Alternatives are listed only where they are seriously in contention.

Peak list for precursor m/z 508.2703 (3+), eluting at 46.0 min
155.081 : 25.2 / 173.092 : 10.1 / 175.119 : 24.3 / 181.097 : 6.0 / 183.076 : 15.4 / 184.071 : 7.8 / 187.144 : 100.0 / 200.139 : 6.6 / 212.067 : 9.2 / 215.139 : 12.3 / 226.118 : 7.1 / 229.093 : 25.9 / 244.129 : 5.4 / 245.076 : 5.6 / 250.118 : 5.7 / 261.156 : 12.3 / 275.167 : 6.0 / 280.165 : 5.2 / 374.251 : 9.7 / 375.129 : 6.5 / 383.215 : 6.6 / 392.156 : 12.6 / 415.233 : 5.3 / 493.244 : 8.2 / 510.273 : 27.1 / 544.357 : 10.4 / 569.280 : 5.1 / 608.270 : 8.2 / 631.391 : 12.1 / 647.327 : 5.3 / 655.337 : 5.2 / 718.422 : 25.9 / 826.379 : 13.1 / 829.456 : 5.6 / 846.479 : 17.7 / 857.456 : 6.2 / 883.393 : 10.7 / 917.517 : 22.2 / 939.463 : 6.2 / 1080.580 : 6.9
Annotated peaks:
m/z 175.12: y1
m/z 187.14: a2
m/z 200.14: internal AK
m/z 215.14: b2
m/z 229.09: internal NN
m/z 374.25: y3
m/z 392.16: internal NNY
m/z 415.23: y8-NH3++
m/z 544.36: y5
m/z 631.39: y6
m/z 718.42: y7
m/z 829.46: y8-NH3
m/z 846.48: y8
m/z 917.52: y9
m/z 1080.58: y10
Sequence: TINNYAQSSGIAKR (0.99)
Modified residues: none; Chemical formula: C64H107N21O22; Calculated monoisotopic mass: 1521.7900 Da; Mass error: -0.6 ppm; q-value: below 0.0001; Species: Ruegeria pomeroyi; Observed mass: 1521.789 Da

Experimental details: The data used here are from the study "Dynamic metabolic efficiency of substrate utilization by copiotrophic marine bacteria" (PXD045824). The study's record names Alteromonas macleodii and Ruegeria pomeroyi DSS-3. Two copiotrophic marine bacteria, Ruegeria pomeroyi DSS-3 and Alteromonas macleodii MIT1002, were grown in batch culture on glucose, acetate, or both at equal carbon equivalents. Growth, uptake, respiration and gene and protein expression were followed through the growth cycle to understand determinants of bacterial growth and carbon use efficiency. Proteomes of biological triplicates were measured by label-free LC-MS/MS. Recorded for this sample: strain: DSS-3; material: cells; medium: glucose + acetate. Protein cleavage by trypsin. What were the spectra measured on? Orbitrap Fusion.